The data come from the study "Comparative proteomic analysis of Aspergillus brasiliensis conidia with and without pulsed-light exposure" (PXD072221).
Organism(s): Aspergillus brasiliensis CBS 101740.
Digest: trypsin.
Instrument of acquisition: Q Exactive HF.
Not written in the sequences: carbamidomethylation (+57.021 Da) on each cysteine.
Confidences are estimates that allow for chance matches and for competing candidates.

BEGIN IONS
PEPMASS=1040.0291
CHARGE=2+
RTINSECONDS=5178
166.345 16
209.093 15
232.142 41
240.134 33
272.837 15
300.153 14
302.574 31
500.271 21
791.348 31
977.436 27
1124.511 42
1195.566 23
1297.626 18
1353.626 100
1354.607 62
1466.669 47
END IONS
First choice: GTVLEILGTAFSVGCQVDGR - 90%
PTMs: only the fixed ones
Theoretical neutral mass: 2078.0466 Da
Precursor mass error: -1.4 ppm
Intensity explained: 59%
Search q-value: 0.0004
Source protein: 60S ribosomal protein L12 (ASPBRDRAFT_27974, A0A1L9UTF8)
Position in protein: 127-146
Identified fragments: 232.142 is y_2; 791.348 is y_7; 977.436 is y_9; 1124.511 is y_10; 1195.566 is y_11; 1353.626 is y_13; 500.271 is b_5; 240.134 is b_3-H2O